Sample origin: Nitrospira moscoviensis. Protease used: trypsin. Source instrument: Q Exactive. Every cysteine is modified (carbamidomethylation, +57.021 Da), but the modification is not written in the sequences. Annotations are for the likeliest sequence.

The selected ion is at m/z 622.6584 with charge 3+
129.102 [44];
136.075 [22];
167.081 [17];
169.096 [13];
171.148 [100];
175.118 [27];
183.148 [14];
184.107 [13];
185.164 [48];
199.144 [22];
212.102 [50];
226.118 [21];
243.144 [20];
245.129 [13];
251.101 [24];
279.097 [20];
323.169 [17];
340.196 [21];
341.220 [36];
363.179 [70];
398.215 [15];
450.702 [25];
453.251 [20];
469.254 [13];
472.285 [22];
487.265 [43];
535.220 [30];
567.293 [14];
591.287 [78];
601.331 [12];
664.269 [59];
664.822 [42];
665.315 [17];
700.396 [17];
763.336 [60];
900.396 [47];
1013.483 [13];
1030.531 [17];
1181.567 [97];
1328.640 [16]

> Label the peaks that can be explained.
175.118  y1
363.179  y3
664.269  y6
763.336  y7
900.396  y8
450.702  y8++
1013.483  y9
1181.567  y11
591.287  y11++
1328.640  y12
664.822  y12++
199.144  b2
171.148  a2
169.096  internal-PA
184.107  internal-PN-CO
212.102  internal-PN
243.144  internal-NK
245.129  internal-FP
340.196  internal-PNK
487.265  internal-PNKF

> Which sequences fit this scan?
VVPNKFPALHVEGDMGR (secure)

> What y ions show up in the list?
y1, y3, y6, y7, y8, y9, y11 and y12.

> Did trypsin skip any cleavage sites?
1: after K5.

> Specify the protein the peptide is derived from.
Galactose-1-phosphate uridylyltransferase (galT, A0A0K2GGP8), residues 74 to 90.